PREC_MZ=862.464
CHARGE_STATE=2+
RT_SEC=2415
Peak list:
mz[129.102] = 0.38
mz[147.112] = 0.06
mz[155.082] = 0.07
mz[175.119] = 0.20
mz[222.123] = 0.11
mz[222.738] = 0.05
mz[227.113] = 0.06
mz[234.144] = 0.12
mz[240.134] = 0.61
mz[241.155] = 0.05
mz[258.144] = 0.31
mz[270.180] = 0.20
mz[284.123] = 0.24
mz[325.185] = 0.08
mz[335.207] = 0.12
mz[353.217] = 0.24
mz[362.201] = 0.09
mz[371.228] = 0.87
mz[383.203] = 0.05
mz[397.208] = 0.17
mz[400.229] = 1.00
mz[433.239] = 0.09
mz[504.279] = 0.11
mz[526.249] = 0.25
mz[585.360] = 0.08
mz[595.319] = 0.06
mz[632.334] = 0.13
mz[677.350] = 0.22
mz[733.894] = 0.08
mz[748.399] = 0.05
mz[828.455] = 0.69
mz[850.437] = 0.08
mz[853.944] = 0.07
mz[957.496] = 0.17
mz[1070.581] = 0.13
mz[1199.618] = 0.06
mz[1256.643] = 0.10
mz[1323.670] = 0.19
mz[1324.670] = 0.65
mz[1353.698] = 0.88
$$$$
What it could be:
1. EKLPGELEPVQAAQSK, 99%
Chemical formula: C75H126N20O26 | Monoisotopic mass: 1722.9152 Da | Cleavages seen: 13 of 15 | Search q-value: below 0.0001 | Protein match: Eukaryotic translation initiation factor 3 subunit G (Eif3g, Q9Z1D1) | Location: 194-209 | Species: Mus musculus | Observed mass: 1722.913 Da | Residues the ladder does not order: E1-K2, P9-V10
Matched peaks:
| m/z | ion |
|---|---|
| 129.10 | y1-H2O |
| 147.11 | y1 |
| 155.08 | int PG |
| 234.14 | y2 |
| 240.13 | b2-H2O |
| 258.14 | b2 |
| 284.12 | int PGE |
| 325.19 | int PVQ |
| 353.22 | b3-H2O |
| 362.20 | y3 |
| 371.23 | b3 |
| 397.21 | int LPGE |
| 433.24 | y4 |
| 504.28 | y5 |
| 526.25 | int PGELE |
| 595.32 | int PVQAAQ |
| 632.33 | y6 |
| 677.35 | y13^2 |
| 733.89 | y14^2 |
| 828.46 | y8 |
| 853.94 | p-NH3^2 |
| 957.50 | y9 |
| 1070.58 | y10 |
| 1199.62 | y11 |
| 1256.64 | y12 |
| 1353.70 | y13 |

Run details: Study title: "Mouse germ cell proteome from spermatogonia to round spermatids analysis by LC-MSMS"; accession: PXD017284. The material is from Mus musculus. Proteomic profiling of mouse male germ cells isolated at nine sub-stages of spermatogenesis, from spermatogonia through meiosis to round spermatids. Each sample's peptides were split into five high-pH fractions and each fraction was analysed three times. The sample: material: male germ cells; time: round spermatids; fraction: fraction 1. Enzyme: trypsin. Spectra were acquired by HCD fragmentation; the instrument was Q Exactive HF.